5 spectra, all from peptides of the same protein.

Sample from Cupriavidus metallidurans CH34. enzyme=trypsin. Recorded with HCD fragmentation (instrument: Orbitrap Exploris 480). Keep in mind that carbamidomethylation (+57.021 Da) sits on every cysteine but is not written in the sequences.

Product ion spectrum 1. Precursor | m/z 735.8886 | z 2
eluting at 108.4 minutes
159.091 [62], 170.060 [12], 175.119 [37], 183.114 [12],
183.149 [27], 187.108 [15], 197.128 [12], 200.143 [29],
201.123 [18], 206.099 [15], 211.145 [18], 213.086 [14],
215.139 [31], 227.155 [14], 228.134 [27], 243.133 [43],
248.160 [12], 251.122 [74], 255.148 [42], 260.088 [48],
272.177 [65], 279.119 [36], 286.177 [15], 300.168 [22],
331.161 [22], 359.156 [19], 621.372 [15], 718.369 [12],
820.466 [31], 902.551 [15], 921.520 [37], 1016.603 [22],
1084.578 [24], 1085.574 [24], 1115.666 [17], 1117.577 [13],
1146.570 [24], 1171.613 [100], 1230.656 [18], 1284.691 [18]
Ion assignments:
ion	m/z
immonium W	159.091
y(1)	175.119
a(2)	272.177
b(2)	300.168
y(7)	820.466
y(8)	921.520
y(9)	1084.578
y(9) 13C	1085.574
y(10)	1171.613
y(11)	1284.691
Best match: WLSYTGQYLALR
Certainty: confident

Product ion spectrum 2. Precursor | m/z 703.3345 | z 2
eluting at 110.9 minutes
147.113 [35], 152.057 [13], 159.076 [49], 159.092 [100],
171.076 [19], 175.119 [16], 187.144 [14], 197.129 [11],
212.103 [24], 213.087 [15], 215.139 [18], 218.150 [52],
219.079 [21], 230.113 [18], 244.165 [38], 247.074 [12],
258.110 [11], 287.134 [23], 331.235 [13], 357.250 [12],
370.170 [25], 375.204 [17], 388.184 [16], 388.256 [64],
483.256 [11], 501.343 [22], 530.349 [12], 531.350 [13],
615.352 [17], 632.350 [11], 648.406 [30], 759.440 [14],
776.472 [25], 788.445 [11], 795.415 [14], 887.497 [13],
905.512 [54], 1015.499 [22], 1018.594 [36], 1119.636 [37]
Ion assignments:
ion	m/z
y(1)	147.113
immonium W	159.092
y(2)	244.165
y(3)	375.204
y(6)	632.350
y(7)	795.415
y(9)	1015.499
Best match: FGWGYYSGIMPK
Certainty: confident

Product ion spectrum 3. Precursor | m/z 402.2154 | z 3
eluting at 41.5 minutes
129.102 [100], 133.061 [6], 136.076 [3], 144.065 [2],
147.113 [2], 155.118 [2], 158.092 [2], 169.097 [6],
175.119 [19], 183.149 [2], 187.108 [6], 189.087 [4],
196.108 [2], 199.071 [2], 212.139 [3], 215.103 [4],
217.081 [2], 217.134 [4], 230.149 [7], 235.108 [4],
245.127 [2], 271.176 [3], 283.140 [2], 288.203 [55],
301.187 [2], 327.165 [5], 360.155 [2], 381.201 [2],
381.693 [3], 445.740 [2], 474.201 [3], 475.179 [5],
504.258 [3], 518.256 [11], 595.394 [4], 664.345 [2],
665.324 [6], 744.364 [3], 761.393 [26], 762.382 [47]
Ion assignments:
ion	m/z
y(1)-NH3	158.092
y(1)	175.119
a(2)	187.108
b(2)	215.103
y(2)-NH3	271.176
y(2)	288.203
y(6)^2	381.201
PFND internal	474.201
y(5)	664.345
y(6)-NH3	744.364
y(6)	761.393
Best match: VDTKPFNDIR
Certainty: confident

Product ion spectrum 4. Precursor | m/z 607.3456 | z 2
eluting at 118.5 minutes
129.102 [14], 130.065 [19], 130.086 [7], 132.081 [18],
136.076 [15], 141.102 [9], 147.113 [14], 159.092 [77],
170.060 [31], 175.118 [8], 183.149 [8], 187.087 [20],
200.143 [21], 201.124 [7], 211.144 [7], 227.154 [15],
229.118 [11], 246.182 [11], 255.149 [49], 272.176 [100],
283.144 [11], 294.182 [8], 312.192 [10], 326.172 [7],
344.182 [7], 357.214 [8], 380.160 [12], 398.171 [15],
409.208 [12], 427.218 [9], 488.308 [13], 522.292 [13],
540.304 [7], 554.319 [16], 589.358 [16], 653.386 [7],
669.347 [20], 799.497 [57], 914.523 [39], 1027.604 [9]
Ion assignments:
ion	m/z
y(1)-H2O	129.102
y(1)-NH3	130.086
y(1)	147.113
immonium W	159.092
PL-CO internal	183.149
ID-CO internal	201.124
PL internal	211.144
ID internal	229.118
y(2)	246.182
a(2)	272.176
PLT-H2O internal	294.182
PLT internal	312.192
IDP internal	326.172
TLE internal	344.182
y(3)-H2O	357.214
DPLT internal	427.218
y(4)	488.308
PLTLE internal	554.319
y(5)	589.358
PLTLEV internal	653.386
y(7)	799.497
y(8)	914.523
y(9)	1027.604
Best match: WIDPLTLEVK
Certainty: confident

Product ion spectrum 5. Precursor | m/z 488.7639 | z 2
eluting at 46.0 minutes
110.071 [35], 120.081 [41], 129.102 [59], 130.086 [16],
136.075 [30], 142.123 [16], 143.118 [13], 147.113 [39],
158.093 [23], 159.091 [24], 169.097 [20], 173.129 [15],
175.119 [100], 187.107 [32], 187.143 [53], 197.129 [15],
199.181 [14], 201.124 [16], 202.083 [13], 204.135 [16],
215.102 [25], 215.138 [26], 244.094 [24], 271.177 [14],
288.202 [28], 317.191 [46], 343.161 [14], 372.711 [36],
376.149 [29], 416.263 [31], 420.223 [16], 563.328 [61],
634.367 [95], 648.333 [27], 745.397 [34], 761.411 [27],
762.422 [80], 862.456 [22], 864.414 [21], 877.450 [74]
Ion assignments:
ion	m/z
immonium F	120.081
y(1)-NH3	158.093
y(1)	175.119
a(2)	187.107
b(2)	215.102
DQ internal	244.094
y(2)-NH3	271.177
y(2)	288.202
b(3)	343.161
y(3)	416.263
y(4)	563.328
y(5)	634.367
y(6)-NH3	745.397
y(6)	762.422
y(7)	877.450
Best match: VDQAFQIR
Certainty: confident

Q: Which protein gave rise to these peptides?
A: ABC-type dipeptide/oligopeptide/nickel transport system, substrate binding protein (dppA, Q1LEI6).

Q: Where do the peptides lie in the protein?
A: WIDPLTLEVK (119-128), FGWGYYSGIMPK (199-210), WLSYTGQYLALR (313-324), VDTKPFNDIR (325-334), VDQAFQIR (497-504).

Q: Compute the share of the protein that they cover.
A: 52 out of 575 residues (9%).